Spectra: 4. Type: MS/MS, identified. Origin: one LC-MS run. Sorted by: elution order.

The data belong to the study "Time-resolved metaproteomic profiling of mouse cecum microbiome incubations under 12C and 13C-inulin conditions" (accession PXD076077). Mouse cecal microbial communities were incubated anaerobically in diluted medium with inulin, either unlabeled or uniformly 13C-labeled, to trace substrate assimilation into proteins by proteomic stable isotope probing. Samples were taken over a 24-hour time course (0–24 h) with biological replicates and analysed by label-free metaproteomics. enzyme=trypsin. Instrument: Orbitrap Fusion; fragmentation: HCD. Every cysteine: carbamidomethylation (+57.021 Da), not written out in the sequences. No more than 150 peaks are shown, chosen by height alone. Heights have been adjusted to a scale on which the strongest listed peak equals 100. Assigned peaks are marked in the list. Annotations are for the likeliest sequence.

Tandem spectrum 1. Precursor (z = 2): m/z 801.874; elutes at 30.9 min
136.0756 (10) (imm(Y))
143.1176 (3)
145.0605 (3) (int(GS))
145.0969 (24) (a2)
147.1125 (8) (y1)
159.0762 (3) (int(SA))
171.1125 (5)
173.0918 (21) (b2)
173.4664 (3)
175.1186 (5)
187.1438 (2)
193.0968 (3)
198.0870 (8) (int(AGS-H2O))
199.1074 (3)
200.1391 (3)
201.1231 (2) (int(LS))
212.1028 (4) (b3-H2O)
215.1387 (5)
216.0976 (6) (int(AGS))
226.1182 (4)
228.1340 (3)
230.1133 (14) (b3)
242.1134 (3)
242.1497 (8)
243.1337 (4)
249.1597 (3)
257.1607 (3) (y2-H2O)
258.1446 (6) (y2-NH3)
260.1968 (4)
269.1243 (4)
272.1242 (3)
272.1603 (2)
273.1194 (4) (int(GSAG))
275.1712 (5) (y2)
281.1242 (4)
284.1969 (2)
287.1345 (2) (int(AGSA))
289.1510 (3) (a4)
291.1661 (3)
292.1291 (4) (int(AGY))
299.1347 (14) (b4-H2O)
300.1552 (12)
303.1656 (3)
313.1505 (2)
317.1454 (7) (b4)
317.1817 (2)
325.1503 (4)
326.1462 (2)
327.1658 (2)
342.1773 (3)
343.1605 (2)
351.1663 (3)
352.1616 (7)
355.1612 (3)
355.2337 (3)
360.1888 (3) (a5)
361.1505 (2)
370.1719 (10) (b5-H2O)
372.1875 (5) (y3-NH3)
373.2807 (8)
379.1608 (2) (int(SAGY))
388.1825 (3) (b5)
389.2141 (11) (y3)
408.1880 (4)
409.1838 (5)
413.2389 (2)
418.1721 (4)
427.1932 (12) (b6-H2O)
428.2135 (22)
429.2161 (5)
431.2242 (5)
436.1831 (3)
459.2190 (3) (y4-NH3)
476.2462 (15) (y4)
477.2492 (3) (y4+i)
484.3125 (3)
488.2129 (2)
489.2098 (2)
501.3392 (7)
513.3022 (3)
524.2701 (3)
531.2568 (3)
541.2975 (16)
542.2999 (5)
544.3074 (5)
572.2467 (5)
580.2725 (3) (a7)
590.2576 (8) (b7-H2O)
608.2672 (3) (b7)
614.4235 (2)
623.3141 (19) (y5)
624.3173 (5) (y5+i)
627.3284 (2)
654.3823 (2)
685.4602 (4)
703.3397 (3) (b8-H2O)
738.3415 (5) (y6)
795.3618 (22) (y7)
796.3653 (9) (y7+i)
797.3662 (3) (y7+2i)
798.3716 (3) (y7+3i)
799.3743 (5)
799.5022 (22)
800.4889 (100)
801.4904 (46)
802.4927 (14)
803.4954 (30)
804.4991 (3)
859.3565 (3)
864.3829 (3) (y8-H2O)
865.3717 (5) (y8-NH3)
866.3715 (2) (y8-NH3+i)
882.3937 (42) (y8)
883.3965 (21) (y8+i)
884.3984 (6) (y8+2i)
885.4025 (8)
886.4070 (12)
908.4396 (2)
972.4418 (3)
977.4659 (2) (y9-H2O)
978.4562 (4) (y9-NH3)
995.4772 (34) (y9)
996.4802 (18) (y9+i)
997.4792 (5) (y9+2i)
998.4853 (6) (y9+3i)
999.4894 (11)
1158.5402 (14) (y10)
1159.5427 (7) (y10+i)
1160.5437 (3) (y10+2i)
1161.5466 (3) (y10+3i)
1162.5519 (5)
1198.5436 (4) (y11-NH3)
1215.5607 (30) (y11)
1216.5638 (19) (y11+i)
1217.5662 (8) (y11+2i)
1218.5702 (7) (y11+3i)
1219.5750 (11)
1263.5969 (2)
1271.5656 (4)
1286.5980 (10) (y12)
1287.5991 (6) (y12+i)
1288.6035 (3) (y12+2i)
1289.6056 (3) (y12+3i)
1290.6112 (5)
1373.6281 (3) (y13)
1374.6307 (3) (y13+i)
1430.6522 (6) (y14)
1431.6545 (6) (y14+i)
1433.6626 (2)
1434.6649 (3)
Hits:
1) TAGSAGYLSGDFSNQK - very strong, 99%
Calculated monoisotopic mass: 1601.7322 Da

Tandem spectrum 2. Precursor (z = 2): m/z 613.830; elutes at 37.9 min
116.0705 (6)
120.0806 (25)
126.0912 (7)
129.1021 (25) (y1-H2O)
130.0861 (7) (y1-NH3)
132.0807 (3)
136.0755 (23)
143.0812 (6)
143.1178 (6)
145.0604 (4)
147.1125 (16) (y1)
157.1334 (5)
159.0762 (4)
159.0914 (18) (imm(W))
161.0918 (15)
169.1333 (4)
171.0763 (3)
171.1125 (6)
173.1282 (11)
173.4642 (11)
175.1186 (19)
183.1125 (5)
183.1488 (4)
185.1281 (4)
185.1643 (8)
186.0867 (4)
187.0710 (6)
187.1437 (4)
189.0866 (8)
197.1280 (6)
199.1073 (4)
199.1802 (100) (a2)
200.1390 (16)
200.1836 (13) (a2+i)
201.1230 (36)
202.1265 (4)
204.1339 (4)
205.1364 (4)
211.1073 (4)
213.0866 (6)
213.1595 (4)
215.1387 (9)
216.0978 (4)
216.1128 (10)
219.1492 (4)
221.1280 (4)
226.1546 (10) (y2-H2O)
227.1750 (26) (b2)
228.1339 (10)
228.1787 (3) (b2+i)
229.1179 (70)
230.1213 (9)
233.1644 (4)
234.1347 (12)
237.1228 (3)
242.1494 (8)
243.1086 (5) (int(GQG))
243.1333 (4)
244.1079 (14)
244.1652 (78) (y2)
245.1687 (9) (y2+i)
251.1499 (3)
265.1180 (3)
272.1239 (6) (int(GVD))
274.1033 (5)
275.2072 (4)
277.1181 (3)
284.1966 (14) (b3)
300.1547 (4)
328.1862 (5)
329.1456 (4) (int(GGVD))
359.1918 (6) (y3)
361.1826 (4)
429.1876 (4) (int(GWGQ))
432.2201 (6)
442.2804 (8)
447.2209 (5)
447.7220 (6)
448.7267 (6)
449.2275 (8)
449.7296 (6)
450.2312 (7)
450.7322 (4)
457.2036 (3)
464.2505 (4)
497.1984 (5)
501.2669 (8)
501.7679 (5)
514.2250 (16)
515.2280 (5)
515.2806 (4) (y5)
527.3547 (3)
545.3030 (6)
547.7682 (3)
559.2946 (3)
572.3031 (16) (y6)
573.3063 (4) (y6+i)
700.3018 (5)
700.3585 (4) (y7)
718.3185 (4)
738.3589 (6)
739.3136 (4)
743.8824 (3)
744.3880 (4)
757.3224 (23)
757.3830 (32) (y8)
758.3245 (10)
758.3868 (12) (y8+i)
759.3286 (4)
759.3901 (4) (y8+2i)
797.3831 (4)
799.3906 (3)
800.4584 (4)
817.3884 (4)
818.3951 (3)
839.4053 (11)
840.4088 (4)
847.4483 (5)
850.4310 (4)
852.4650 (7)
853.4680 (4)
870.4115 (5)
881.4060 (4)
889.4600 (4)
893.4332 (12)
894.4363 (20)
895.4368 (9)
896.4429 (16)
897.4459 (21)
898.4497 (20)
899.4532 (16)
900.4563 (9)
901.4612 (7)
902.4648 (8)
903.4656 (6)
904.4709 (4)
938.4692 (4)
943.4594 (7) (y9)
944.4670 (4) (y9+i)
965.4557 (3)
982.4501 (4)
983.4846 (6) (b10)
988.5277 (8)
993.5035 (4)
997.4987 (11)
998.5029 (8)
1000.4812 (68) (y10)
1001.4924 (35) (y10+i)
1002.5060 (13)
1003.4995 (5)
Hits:
1) LIGWGQGGVDPK - very strong, 99%
Calculated monoisotopic mass: 1225.6455 Da

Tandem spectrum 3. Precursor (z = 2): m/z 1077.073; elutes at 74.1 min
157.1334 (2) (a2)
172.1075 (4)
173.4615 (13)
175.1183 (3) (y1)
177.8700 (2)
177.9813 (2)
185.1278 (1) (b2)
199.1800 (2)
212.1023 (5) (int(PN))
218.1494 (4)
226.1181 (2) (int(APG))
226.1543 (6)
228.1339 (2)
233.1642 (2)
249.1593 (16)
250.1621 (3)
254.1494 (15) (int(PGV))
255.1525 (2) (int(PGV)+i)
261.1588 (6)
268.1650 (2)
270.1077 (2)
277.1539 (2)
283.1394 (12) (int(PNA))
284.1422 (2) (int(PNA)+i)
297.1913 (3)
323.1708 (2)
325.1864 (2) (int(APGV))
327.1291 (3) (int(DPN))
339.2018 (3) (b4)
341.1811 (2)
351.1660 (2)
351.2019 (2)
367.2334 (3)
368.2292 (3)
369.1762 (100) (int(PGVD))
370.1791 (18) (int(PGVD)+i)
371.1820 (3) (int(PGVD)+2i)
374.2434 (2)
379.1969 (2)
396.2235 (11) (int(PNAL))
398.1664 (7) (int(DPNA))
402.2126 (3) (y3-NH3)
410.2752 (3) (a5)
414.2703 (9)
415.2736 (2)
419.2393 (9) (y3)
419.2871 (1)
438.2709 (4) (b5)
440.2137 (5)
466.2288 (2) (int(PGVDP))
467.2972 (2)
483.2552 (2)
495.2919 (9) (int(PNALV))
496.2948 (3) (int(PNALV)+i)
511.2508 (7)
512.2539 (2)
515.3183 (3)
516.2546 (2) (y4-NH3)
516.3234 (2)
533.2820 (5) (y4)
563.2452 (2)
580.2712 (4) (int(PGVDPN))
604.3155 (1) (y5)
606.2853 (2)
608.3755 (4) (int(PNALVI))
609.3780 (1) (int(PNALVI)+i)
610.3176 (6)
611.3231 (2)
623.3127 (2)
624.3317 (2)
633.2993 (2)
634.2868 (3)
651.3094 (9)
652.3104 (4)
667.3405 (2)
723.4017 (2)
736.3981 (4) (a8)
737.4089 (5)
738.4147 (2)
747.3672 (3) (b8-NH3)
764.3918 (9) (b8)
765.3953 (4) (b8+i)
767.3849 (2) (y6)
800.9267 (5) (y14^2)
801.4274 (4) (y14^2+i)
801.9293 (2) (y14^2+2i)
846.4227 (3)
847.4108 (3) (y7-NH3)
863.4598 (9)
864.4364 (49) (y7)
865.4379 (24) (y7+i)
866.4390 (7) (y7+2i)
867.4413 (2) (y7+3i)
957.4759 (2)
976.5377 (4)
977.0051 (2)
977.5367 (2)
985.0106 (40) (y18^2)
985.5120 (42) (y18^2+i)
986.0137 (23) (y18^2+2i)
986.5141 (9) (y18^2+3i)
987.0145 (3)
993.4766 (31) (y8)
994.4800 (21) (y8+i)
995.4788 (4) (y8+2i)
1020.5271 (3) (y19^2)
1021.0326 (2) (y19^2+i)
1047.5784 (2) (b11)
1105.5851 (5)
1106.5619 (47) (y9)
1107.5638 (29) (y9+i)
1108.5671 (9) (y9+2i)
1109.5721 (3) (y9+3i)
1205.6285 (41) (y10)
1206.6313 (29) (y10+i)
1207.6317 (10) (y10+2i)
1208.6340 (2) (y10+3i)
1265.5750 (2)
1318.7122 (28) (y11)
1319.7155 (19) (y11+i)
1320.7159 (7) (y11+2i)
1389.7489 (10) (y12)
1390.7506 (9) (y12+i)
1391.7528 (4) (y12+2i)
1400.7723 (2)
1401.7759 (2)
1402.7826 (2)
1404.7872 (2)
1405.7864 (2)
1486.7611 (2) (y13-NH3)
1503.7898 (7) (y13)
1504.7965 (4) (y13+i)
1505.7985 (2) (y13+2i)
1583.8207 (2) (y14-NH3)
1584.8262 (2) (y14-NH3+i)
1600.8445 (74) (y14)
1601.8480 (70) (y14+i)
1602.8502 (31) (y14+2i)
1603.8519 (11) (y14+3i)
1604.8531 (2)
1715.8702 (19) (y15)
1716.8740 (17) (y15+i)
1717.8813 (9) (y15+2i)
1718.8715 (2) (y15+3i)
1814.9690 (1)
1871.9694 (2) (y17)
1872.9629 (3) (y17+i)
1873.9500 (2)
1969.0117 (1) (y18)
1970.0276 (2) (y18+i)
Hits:
1) LAPGVDPNALVIEPYANPFR - very strong, 99%
Calculated monoisotopic mass: 2152.1317 Da

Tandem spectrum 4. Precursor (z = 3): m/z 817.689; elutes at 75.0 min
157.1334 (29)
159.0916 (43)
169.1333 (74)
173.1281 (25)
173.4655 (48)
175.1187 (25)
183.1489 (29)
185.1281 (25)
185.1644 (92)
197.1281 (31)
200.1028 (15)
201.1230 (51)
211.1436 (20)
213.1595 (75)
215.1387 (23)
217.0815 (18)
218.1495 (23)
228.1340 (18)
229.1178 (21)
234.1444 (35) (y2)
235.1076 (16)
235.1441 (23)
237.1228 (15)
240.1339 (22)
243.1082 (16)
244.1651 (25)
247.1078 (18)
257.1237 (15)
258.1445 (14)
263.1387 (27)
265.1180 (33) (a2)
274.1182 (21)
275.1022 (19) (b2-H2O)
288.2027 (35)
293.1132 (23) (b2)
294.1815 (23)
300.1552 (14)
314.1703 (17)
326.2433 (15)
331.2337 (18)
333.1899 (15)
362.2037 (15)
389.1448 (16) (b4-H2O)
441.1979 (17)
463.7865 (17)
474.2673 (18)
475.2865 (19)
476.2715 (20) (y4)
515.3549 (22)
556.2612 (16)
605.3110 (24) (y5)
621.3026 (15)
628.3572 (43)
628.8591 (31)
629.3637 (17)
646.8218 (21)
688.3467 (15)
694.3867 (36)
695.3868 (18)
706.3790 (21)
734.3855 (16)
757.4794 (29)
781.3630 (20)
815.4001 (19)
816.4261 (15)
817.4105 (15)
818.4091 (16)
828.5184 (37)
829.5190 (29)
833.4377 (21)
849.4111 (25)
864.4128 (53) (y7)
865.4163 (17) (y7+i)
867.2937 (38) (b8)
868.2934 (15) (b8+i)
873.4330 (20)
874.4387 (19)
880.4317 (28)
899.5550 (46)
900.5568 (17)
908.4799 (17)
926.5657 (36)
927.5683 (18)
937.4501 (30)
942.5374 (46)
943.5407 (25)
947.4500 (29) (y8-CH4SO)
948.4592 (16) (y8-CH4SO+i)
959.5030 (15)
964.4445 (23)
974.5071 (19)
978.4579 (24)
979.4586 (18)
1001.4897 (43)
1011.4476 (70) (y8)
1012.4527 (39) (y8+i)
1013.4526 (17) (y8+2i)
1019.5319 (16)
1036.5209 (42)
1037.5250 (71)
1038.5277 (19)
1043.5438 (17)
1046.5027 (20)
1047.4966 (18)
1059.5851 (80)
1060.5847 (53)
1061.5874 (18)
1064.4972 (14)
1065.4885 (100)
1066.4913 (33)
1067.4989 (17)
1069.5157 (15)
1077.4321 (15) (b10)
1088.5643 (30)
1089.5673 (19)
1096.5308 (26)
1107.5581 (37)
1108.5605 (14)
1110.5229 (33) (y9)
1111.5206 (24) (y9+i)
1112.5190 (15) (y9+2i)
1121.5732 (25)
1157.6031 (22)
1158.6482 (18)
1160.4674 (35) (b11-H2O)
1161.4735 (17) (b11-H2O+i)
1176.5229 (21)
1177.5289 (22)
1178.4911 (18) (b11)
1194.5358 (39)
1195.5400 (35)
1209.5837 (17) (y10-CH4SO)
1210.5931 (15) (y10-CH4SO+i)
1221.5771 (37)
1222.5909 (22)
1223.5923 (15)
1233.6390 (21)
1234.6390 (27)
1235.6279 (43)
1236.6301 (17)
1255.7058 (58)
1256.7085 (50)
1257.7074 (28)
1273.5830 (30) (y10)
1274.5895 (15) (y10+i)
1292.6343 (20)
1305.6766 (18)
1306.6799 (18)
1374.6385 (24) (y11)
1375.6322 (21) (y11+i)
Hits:
1) EYGGQGCDPLTYVM(ox)CVEELSK - very strong, 99%
Calculated monoisotopic mass: 2450.0440 Da